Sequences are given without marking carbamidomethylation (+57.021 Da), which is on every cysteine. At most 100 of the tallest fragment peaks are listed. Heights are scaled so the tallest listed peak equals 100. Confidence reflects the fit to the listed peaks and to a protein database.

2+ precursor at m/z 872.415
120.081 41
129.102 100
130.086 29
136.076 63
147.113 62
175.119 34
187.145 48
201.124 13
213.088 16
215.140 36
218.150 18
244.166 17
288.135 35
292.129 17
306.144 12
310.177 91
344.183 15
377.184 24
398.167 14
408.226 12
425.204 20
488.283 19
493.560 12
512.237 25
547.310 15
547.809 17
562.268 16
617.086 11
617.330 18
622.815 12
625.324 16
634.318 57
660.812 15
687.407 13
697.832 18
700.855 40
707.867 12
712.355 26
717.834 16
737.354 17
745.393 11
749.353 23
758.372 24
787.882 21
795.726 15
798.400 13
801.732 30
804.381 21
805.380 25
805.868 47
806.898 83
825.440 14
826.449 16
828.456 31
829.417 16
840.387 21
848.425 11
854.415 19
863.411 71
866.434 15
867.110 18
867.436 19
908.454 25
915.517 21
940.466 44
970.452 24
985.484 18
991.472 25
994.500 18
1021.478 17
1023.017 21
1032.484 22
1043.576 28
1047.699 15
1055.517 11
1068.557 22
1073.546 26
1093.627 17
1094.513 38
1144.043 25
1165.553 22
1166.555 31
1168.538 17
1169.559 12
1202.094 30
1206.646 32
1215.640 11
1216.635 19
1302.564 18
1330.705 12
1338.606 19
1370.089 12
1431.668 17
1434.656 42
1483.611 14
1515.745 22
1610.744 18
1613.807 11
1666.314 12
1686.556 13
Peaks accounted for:
m/z 120.081: F immonium
m/z 129.102: y1-H2O
m/z 130.086: y1-NH3
m/z 136.076: Y immonium
m/z 147.113: y1
m/z 310.177: y2
m/z 398.167: int(PDGQ)
m/z 425.204: y3
m/z 512.237: y4
m/z 625.324: y5
m/z 700.855: y12++
m/z 712.355: y6
m/z 717.834: b13++
m/z 758.372: y13++
m/z 804.381: b7
m/z 806.898: y14++
m/z 825.440: y7
m/z 863.411: precursor-H2O++
m/z 940.466: y8
m/z 1032.484: b9
m/z 1068.557: y9
m/z 1215.640: y10
m/z 1434.656: b13
m/z 1515.745: y13
Potential peptides:
* MPDGQFKDISLSDYK	almost certain
Molecular formula: C77H118N18O26S; Theoretical neutral mass: 1742.8185 Da; Intensity explained: 37%; Bond coverage: 13 of 14; Protein: Peroxiredoxin-1 (PRDX1, Q06830); Species: Homo sapiens
Likely interfering peptide: TLEQTGHVSSENKYQDILNEIAK, 3+, precursor 873.11. Ions: b2 215.140, y2 218.150, b3 344.183, y6 687.407, b8 866.434, y8 915.517, y9 1043.576, y10 1206.646

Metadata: This one is from Homo sapiens. Sample conditions: clinical group: histologically normal; time: fetal; material: liver; extract: basic reversed-phase peptide fractionation; method: basic reversed-phase fractionation, LTQ Orbitrap Elite; fraction: 13. The method of fragmentation was HCD.